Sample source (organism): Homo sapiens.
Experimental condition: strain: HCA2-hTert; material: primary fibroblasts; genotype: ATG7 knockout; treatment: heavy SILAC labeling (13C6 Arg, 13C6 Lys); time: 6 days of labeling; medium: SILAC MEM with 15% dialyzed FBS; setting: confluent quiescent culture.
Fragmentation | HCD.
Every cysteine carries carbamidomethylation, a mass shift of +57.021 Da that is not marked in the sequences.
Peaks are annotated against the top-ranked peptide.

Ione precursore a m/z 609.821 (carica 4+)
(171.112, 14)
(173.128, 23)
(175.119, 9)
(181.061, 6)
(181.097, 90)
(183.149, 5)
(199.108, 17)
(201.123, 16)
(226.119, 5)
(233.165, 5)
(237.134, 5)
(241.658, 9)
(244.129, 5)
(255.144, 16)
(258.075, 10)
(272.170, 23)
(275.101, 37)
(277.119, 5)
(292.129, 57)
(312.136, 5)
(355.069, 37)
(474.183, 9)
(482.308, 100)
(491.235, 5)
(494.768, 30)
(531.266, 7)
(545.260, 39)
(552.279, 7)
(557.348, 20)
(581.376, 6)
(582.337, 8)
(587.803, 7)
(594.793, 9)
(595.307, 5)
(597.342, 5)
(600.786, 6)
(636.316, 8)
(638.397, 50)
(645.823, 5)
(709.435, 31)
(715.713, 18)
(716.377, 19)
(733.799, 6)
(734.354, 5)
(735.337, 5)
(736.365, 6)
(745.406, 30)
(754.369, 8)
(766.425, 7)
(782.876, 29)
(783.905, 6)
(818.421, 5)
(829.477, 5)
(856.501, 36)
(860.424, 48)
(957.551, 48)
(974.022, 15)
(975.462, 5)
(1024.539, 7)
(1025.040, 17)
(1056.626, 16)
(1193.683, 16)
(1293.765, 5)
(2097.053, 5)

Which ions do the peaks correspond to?
* 175.119 = y1
* 272.170 = y2
* 482.308 = y4
* 241.658 = y4 2+
* 581.376 = y5
* 638.397 = y6
* 709.435 = y7
* 856.501 = y8
* 957.551 = y9
* 1056.626 = y10
* 1193.683 = y11
* 597.342 = y11 2+
* 974.022 = y18 2+
* 1024.539 = y19 2+
* 715.713 = y20 3+
* 292.129 = b2
* 255.144 = y2-NH3
* 275.101 = b2-NH3
* 171.112 = int PT-CO
* 173.128 = int TV-CO
* 181.097 = int PT-H2O
* 199.108 = int PT
* 201.123 = int TV
* 226.119 = int QP
* 237.134 = int VH

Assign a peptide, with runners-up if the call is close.
  YQPTMEGVHTVHVTFAGVPIPR (99%)

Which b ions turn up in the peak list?
b2.

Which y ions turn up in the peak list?
y1, y2, y4, y5, y6, y7, y8, y9, y10, y11, y18, y19 and y20.